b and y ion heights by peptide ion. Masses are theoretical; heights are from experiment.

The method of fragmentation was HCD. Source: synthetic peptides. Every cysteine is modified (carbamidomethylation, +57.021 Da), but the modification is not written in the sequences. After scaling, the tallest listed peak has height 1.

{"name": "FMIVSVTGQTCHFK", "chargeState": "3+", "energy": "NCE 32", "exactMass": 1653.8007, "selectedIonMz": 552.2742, "peak_list": [[147.113,0.08,"y1+"],[279.116,0.75,"b2+"],[294.181,0.13,"y2+"],[392.200,0.13,"b3+"],[410.692,0.02,"y6++"],[431.240,0.13,"y3+"],[439.203,0.11,"y7++"],[489.727,0.44,"y8++"],[539.261,0.16,"y9++"],[582.777,0.56,"y10++"],[591.271,0.13,"y4+"],[632.311,0.39,"y11++"],[688.853,0.21,"y12++"],[692.318,0.30,"y5+"],[754.373,0.05,"y13++"],[820.377,0.08,"y6+"],[877.398,0.61,"y7+"],[978.446,1.00,"y8+"],[1077.515,0.15,"y9+"],[1164.547,0.64,"y10+"],[1263.615,0.10,"y11+"]]}

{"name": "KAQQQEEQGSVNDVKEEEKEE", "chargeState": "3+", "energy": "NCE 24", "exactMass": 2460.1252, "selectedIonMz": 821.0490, "peak_list": [[148.060,0.09,"y1+"],[200.139,0.12,"b2+"],[277.103,0.44,"y2+"],[328.198,0.24,"b3+"],[405.198,0.41,"y3+"],[421.704,0.09,"b7++"],[456.257,0.09,"b4+"],[460.714,0.26,"y7++"],[485.733,0.15,"b8++"],[510.248,1.00,"y8++"],[514.244,0.24,"b9++"],[534.241,0.32,"y4+"],[557.760,0.26,"b10++"],[567.762,0.15,"y9++"],[584.315,0.18,"b5+"],[607.294,0.06,"b11++"],[624.783,0.29,"y10++"],[663.283,0.21,"y5+"],[664.315,0.12,"b12++"],[674.317,0.21,"y11++"],[713.358,0.29,"b6+"],[717.833,0.12,"y12++"],[721.829,0.32,"b13++"],[746.344,0.26,"y13++"],[771.363,0.18,"b14++"],[792.326,0.38,"y6+"],[810.373,0.24,"y14++"],[835.411,0.03,"b15++"],[842.400,0.35,"b7+"],[874.895,0.09,"y15++"],[899.932,0.24,"b16++"],[920.421,0.38,"y7+"],[939.416,0.12,"y16++"],[964.453,0.32,"b17++"],[970.459,0.21,"b8+"],[1003.445,0.09,"y17++"],[1019.489,0.12,"y8+"],[1027.480,0.09,"b9+"],[1028.974,0.44,"b18++"],[1067.475,0.09,"y18++"],[1093.022,0.56,"b19++"],[1114.512,0.15,"b10+"],[1131.504,0.06,"y19++"],[1134.516,0.09,"y9+"],[1167.022,0.21,"y20++"],[1213.581,0.09,"b11+"],[1248.559,0.18,"y10+"]]}

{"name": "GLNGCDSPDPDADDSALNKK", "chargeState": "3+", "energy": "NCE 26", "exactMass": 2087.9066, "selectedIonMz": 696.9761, "peak_list": [[147.113,0.04,"y1+"],[171.113,0.25,"b2+"],[275.208,0.04,"y2+"],[285.156,0.16,"b3+"],[330.706,0.05,"y6++"],[342.177,0.13,"b4+"],[388.219,0.04,"y7++"],[389.251,0.02,"y3+"],[445.733,0.02,"y8++"],[481.251,0.11,"y9++"],[502.208,0.05,"b5+"],[502.335,0.02,"y4+"],[573.372,0.01,"y5+"],[587.291,0.81,"y11++"],[617.235,0.02,"b6+"],[644.804,0.07,"y12++"],[660.404,0.08,"y6+"],[693.331,0.94,"y13++"],[704.267,0.03,"b7+"],[736.847,0.78,"y14++"],[775.431,0.10,"y7+"],[794.360,0.79,"y15++"],[874.376,0.45,"y16++"],[890.458,0.12,"y8+"],[902.886,1.00,"y17++"],[916.346,0.07,"b9+"],[959.908,0.57,"y18++"],[961.495,0.10,"y9+"],[1076.522,0.04,"y10+"],[1173.575,0.27,"y11+"],[1385.654,0.05,"y13+"]]}

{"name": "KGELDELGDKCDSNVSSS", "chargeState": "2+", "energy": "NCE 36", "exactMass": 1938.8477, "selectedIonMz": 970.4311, "peak_list": [[106.050,0.05,"y1+"],[186.124,0.54,"b2+"],[193.082,0.29,"y2+"],[280.114,0.14,"y3+"],[315.166,0.61,"b3+"],[379.182,0.03,"y4+"],[428.250,0.71,"b4+"],[493.225,0.03,"y5+"],[543.277,1.00,"b5+"],[580.257,0.04,"y6+"],[623.293,0.14,"b11++"],[672.320,0.68,"b6+"],[680.806,0.34,"b12++"],[699.296,0.03,"y13++"],[724.322,0.30,"b13++"],[781.344,0.53,"b14++"],[785.404,0.94,"b7+"],[813.352,0.10,"y15++"],[830.878,0.32,"b15++"],[842.425,0.19,"b8+"],[874.394,0.11,"b16++"],[917.910,0.05,"b17++"],[957.452,0.67,"b9+"],[983.410,0.10,"y9+"],[1085.547,0.18,"b10+"],[1098.437,0.03,"y10+"],[1155.458,0.11,"y11+"],[1245.578,0.04,"b11+"],[1268.542,0.05,"y12+"],[1360.605,0.08,"b12+"]]}

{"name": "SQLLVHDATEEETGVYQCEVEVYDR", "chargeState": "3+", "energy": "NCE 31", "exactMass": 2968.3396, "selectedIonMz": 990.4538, "peak_list": [[175.119,0.52,"y1+"],[216.098,0.28,"b2+"],[290.146,0.08,"y2+"],[329.182,0.22,"b3+"],[442.266,0.04,"b4+"],[453.209,0.44,"y3+"],[552.278,0.26,"y4+"],[612.299,0.06,"b11++"],[681.320,0.40,"y5+"],[727.344,0.08,"b13++"],[755.855,0.08,"b14++"],[780.389,0.32,"y6+"],[793.420,0.16,"b7+"],[864.457,0.14,"b8+"],[909.431,0.36,"y7+"],[965.505,0.06,"b9+"],[1069.462,1.00,"y8+"],[1094.548,0.30,"b10+"],[1197.521,0.46,"y9+"],[1223.590,0.18,"b11+"],[1352.633,0.18,"b12+"],[1360.584,0.78,"y10+"],[1459.652,0.06,"y11+"],[1510.702,0.22,"b14+"],[1516.674,0.08,"y12+"],[1609.770,0.10,"b15+"]]}

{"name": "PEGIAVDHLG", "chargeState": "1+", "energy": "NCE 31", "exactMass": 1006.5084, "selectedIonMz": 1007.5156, "peak_list": [[284.124,0.31,"b3+"],[326.182,0.44,"y3+"],[397.208,0.46,"b4+"],[441.209,0.52,"y4+"],[468.245,0.50,"b5+"],[540.278,0.27,"y5+"],[567.314,0.35,"b6+"],[611.315,0.23,"y6+"],[682.341,0.60,"b7+"],[781.420,0.23,"y8+"],[819.400,1.00,"b8+"],[932.484,0.65,"b9+"]]}

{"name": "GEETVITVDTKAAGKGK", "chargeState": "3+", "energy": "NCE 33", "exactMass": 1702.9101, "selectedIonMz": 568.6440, "peak_list": [[147.113,0.06,"y1+"],[187.071,0.77,"b2+"],[204.134,0.16,"y2+"],[316.114,0.14,"b3+"],[330.214,0.02,"y7++"],[332.229,0.03,"y3+"],[380.737,0.15,"y8++"],[389.251,0.08,"y4+"],[417.162,0.10,"b4+"],[438.251,0.13,"y9++"],[460.288,0.10,"y5+"],[487.785,0.22,"y10++"],[516.230,0.03,"b5+"],[531.325,0.23,"y6+"],[538.309,0.82,"y11++"],[594.851,1.00,"y12++"],[644.385,0.30,"y13++"],[659.420,0.07,"y7+"],[694.909,0.28,"y14++"],[730.362,0.02,"b7+"],[759.430,0.23,"y15++"],[760.468,0.16,"y8+"],[875.495,0.26,"y9+"],[974.563,0.15,"y10+"],[1075.611,0.25,"y11+"],[1188.695,0.09,"y12+"]]}

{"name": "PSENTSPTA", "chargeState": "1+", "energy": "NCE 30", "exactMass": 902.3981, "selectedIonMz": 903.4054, "peak_list": [[185.092,0.28,"b2+"],[191.103,0.16,"y2+"],[288.155,1.00,"y3+"],[314.135,0.37,"b3+"],[375.187,0.30,"y4+"],[428.178,0.82,"b4+"],[529.225,0.35,"b5+"],[616.257,0.86,"b6+"]]}

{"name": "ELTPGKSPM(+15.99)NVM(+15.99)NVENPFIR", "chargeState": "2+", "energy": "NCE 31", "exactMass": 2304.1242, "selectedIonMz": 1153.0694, "peak_list": [[175.119,0.21,"y1+"],[243.134,0.10,"b2+"],[288.203,0.07,"y2+"],[532.324,0.40,"y4+"],[626.351,0.04,"b6+"],[646.367,0.27,"y5+"],[713.383,0.33,"b7+"],[775.410,0.17,"y6+"],[796.882,0.13,"y13++"],[840.398,0.09,"y14++"],[874.478,0.11,"y7+"],[904.445,0.10,"y15++"],[981.482,1.00,"y17++"],[988.521,0.16,"y8+"],[1032.006,0.11,"y18++"],[1088.548,0.07,"y19++"],[1135.556,0.27,"y9+"],[1234.625,0.06,"y10+"],[1592.756,0.31,"y13+"],[1679.788,0.19,"y14+"],[1961.957,0.06,"y17+"]]}